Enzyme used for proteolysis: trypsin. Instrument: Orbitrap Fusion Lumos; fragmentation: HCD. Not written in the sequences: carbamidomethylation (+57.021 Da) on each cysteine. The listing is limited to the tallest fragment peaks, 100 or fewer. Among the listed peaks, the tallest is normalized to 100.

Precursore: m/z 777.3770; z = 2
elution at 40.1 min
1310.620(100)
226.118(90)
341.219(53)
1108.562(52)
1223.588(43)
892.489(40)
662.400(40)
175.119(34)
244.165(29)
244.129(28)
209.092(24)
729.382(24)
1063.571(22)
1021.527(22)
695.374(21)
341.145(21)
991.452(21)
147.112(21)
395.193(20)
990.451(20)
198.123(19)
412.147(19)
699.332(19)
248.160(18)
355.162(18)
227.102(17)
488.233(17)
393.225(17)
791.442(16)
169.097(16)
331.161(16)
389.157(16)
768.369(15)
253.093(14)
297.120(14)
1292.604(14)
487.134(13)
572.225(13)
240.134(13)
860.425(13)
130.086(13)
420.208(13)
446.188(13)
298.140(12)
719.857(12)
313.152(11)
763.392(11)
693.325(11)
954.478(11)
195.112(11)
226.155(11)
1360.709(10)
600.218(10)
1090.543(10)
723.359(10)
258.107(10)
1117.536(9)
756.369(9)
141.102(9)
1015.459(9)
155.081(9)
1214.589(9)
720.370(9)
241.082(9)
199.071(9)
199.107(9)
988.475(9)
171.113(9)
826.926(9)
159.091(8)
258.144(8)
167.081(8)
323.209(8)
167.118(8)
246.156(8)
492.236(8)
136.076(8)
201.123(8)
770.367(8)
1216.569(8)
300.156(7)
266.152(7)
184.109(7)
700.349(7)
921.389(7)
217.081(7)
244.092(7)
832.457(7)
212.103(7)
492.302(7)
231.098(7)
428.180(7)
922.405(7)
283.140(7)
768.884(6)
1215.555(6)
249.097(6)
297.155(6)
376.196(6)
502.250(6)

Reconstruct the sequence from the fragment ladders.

With a charge of 2+, the precursor at m/z 777.3770 amounts to 1552.739 Da as a neutral molecule.

For the y series, read from the C-terminus and start from water plus a proton (19.018):
y1 175.119: +156.101 = R
y2 246.156: +71.037 = A
y3 393.225: +147.069 = F
y 662.400: +269.175 = a mass that would fit L/I + R
y 791.442: +129.042 = E
y 892.489: +101.047 = T
y 1021.527: +129.038 = E
y 1108.562: +87.035 = S
y 1223.588: +115.026 = D
y 1310.620: +87.032 = S
Remainder from the last y ion to MH+: 243.13 = a mass that would fit D + K, or R + S

Take a proton (1.007) as the start and read the b series from the N-terminus:
b2 244.129: +243.122 = a mass that would fit D + K, or R + S
b3 331.161: +87.032 = S
b4 446.188: +115.027 = D

What the steps support is {243.122}SDSETE{269.175}FAR; they leave the rest open.

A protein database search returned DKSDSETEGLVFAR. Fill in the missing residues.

- DK: calculated 243.122, observed 243.122
- GLV: calculated 269.174, observed 269.175
Its calculated mass is 1552.737 Da, and the precursor gives 1552.739.

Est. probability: 99%
Ion assignments: 175.12 -> y1+ | 226.12 -> b2-H2O+ | 227.10 -> b2-NH3+ | 244.13 -> b2+ | 246.16 -> y2+ | 300.16 -> internal EGL | 313.15 -> b3-H2O+ | 331.16 -> b3+ | 376.20 -> y3-NH3+ | 393.23 -> y3+ | 428.18 -> b4-H2O+ | 446.19 -> b4+ | 662.40 -> y6+ | 719.86 -> y13++ | 768.37 -> precursor-H2O++ | 791.44 -> y7+ | 892.49 -> y8+ | 1021.53 -> y9+ | 1090.54 -> y10-H2O+ | 1108.56 -> y10+ | 1223.59 -> y11+ | 1292.60 -> y12-H2O+ | 1310.62 -> y12+